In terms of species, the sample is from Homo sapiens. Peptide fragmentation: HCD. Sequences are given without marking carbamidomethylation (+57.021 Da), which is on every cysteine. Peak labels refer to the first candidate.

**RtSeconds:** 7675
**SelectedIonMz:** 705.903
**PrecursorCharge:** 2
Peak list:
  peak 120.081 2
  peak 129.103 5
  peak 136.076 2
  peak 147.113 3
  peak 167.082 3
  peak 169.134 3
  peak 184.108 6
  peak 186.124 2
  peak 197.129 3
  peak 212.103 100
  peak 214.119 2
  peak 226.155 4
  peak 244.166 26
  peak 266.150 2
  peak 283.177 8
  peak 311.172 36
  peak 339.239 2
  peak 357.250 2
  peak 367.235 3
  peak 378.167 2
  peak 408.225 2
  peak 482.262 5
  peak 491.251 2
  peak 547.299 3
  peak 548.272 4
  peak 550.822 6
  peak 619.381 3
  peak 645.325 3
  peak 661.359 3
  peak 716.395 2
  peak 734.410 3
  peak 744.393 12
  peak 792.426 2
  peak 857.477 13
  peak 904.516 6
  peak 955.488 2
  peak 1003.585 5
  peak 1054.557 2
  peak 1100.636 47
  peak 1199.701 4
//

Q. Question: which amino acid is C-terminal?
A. Lysine (K)

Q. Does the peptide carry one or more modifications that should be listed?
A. None.

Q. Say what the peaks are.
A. 147.113 (y1 +K), 244.166 (y2 +P), 357.250 (y3 +I), 619.381 (y5 +YV), 734.410 (y6 +D), 904.516 (y8 +GI), 1003.585 (y9 +V), 1100.636 (y10 +P), 550.822 (y10(2+)), 1199.701 (y11 +V), 212.103 (b2 +PN), 311.172 (b3 +V), 408.225 (b4 +P), 792.426 (b8), 955.488 (b9 +Y), 1054.557 (b10 +V), 129.103 (y1-H2O), 226.155 (y2-H2O), 339.239 (y3-H2O), 716.395 (y6-H2O), 184.108 (a2), 283.177 (a3), 169.134 (internal-VP-CO), 186.124 (internal-NV-CO), 197.129 (internal-VP), 214.119 (internal-NV), 367.235 (internal-PVGI), 378.167 (internal-DYV), 482.262 (internal-PVGID), 491.251 (internal-IDYV), 645.325 (internal-PVGIDY), 136.076 (immonium Y)

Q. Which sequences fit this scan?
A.
1. PNVPVGIDYVIPK (99%)

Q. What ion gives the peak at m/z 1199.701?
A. The signal at m/z 1199.701 is annotated y11: the last 11 residues (VPVGIDYVIPK), charge 1+.